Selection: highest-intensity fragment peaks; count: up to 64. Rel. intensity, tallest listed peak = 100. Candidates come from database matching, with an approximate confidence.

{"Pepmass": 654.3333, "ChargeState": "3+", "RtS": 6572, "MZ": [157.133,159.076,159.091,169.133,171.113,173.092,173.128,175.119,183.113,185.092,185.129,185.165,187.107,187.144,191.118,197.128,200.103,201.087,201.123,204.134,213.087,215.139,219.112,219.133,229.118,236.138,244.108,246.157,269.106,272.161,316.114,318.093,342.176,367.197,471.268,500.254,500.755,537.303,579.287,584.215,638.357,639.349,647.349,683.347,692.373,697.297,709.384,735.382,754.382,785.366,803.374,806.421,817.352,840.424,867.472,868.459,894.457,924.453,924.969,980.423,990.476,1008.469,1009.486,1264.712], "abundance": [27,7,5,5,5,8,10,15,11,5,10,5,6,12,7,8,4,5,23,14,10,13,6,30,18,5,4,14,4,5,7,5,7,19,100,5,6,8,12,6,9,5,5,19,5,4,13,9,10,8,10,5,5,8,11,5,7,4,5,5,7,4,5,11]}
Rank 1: LDEAMHPLTLMATGIYGK (95%)
Chemical formula: C87H141N21O26S2; Calculated monoisotopic mass: 1959.9798 Da; Backbone bonds with an ion: 10 of 17; Protein: Protein-methionine-sulfoxide reductase catalytic subunit MsrP (msrP, Q5LNE0); Residues: 177-194; Measured neutral mass: 1959.978 Da
Peak assignments:
- 201.123: a2
- 367.197: y3
- 229.118: b2
- 204.134: y2
- 709.384: y7
- 638.357: y6
- 537.303: y5
- 840.424: y8
- 316.114: internal DEA
- 990.476: b9-H2O
- 187.107: y2-NH3
- 272.161: internal TGI
- 1008.469: b9
- 924.453: y17²⁺
- 697.297: b6

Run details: The study's record names Alteromonas macleodii and Ruegeria pomeroyi DSS-3. Recorded for this sample: strain: DSS-3; material: cells; medium: acetate. The peptides result from digestion with trypsin. MS/MS acquired on Orbitrap Fusion.